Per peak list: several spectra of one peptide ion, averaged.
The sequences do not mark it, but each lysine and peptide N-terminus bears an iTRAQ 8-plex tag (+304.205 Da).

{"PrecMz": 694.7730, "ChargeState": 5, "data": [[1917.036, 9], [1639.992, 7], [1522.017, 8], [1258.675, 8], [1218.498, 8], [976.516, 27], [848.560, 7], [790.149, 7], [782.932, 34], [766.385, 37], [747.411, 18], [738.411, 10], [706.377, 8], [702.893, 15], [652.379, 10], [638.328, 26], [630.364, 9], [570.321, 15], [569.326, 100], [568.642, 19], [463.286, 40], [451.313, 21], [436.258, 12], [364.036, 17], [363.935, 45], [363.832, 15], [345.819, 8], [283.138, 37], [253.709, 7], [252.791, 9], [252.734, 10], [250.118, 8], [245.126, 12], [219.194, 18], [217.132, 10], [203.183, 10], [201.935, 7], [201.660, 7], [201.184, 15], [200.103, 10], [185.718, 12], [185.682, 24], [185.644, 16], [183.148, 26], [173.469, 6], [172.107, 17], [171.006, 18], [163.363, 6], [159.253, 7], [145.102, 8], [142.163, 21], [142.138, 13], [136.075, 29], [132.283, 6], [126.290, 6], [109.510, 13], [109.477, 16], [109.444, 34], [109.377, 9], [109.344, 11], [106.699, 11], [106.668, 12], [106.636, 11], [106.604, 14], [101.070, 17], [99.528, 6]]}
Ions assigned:
y6	638.328
y7	766.385
y9	976.516
y12	1258.675
b1	436.258
b3 2+	463.286
b5 2+	569.326
b9 2+	747.411
b10 2+	782.932
y2-NH3	245.126
y3-H2O 2+	172.107
b7-H2O 2+	652.379
b8-H2O 2+	702.893
b9-H2O 2+	738.411
int. PGQ	283.138
imm Q	101.070
imm Y	136.075
Possible sequences:
* MGKPDPSTAALAQAYTPGQPIQGYGVSR	90%
Modifications: only the fixed ones
Formula: C139[13C]14H245N41[15N]2O46S
Share of listed intensity explained: 42%
Backbone bonds with an ion: 9 of 27
Protein: NADPH-dependent oxidoreductase 2-alkenal reductase (AER, Q39172)
Residues: 58-85
Order taken from the database: G2-K3, P4-D5, P6-A9, L11-T16, P17-Q19, P20-I21, G23-R28

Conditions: The sample was obtained from Arabidopsis thaliana. How were the ions fragmented? By HCD.